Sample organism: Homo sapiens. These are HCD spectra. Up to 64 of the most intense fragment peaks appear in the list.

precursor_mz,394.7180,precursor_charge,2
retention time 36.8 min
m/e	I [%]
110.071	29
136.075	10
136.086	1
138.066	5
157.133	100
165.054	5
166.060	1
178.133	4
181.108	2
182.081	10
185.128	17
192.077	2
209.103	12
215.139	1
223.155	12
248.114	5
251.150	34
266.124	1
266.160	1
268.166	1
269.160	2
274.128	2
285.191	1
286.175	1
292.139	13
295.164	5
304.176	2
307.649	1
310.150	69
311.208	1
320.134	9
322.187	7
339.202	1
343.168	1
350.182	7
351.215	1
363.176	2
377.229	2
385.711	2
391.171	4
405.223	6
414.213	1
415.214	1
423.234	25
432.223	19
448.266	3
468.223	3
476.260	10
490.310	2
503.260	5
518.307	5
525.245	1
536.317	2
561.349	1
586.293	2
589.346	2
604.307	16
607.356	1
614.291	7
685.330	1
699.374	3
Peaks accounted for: Imm-H at 110.071 | Imm-Y at 136.075 | a2 at 157.133 | int(AH-CO) at 181.108 | y1 at 182.081 | b2 at 185.128 | int(AH) at 209.103 | int(LT) at 215.139 | int(HL-CO) at 223.155 | int(HL) at 251.150 | b3-H2O at 268.166 | b3 at 286.175 | int(TAH-H2O) at 292.139 | y2 at 295.164 | int(TAH) at 310.150 | int(AHL) at 322.187 | b4-H2O at 339.202 | p-H2O(2+) at 385.711 | y3-H2O at 414.213 | int(LTAH) at 423.234 | y3 at 432.223 | b5-H2O at 476.260 | y4 at 503.260 | y5-H2O at 586.293 | b6-H2O at 589.346 | y5 at 604.307 | b6 at 607.356 | y6-H2O at 699.374
Top candidate: ALTAHLY
Reliability: 98%
Modifications: none; Chemical formula: C37H57N9O10; Calculated monoisotopic mass: 787.4228 Da; Mass error: -1.8 ppm; Bond coverage: 5 of 6; From protein: Arfaptin-2 (ARFIP2, P53365); Residues: 149-155; Protein's organism: Homo sapiens; Residues whose order the peaks leave open: A1-L2